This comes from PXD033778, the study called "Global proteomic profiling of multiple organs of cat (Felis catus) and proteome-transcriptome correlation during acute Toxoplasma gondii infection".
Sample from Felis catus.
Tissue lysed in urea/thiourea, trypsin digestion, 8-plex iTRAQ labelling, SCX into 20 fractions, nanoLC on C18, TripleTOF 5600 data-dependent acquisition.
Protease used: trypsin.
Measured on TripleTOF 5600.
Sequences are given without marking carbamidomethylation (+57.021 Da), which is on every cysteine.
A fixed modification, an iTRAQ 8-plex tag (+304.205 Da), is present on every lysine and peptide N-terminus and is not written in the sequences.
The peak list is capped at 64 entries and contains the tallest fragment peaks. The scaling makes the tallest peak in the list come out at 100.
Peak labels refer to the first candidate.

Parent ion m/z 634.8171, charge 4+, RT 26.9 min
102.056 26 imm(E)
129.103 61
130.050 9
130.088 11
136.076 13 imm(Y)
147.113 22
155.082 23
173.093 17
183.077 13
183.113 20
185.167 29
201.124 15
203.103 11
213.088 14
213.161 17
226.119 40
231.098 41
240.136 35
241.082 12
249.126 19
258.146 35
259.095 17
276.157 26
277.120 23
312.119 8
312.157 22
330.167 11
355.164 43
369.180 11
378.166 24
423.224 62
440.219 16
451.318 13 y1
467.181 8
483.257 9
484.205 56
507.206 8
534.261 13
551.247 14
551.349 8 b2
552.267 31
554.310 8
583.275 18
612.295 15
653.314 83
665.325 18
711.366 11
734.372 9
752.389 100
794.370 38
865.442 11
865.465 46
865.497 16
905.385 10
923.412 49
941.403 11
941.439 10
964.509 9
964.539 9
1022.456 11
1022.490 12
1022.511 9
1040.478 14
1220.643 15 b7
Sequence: FVFHQEQVYCPDCAK [tentative, 60%]
Neutral mass: 2535.239 Da